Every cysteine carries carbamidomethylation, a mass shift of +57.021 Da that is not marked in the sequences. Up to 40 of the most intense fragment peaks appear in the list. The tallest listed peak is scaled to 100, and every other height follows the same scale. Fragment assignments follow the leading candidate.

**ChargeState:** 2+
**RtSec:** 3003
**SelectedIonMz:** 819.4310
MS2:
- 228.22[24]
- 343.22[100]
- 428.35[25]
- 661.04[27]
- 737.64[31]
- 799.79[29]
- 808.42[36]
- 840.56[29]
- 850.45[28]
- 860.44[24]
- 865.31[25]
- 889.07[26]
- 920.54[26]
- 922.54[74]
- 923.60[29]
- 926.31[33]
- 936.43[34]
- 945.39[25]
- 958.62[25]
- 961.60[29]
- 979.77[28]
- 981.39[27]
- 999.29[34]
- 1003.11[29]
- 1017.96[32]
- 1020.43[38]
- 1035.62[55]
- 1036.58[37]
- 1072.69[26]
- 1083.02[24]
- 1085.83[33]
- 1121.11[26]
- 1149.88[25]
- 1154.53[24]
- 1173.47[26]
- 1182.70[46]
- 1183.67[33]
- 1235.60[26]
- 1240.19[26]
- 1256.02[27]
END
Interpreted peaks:
228.22,b2
343.22,b3
428.35,a4
808.42,y7
922.54,y8
923.60,y8 iso1
1035.62,y9
1036.58,y9 iso1
1182.70,y10
1183.67,y10 iso1
Candidates, best first:
#1 LNDLFLNFENSLAK [99%]
Molecular formula: C75H116N18O23
Error: +0.8 ppm
Matched intensity: 35%
Cleavages seen: 6 of 13
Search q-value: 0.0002
From protein: Flagellar assembly protein FliH (fliH, P57177)
Stretches of unproven order: L1-N2, F8-K14

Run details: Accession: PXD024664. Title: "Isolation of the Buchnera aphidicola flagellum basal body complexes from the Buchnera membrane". Species of origin: Buchnera aphidicola str. APS (Acyrthosiphon pisum). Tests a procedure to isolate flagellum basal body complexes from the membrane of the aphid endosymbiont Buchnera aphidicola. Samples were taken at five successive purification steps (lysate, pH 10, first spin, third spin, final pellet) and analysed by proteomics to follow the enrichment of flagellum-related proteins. Experimental condition: strain: APS (symbiont of Acyrthosiphon pisum); material: Buchnera cells isolated from pea aphids; host: Acyrthosiphon pisum line LSR1, 4th instar. Proteins were digested with trypsin. Which instrument? Orbitrap Fusion. MS2 resolution: low (0.5 m/z tolerance).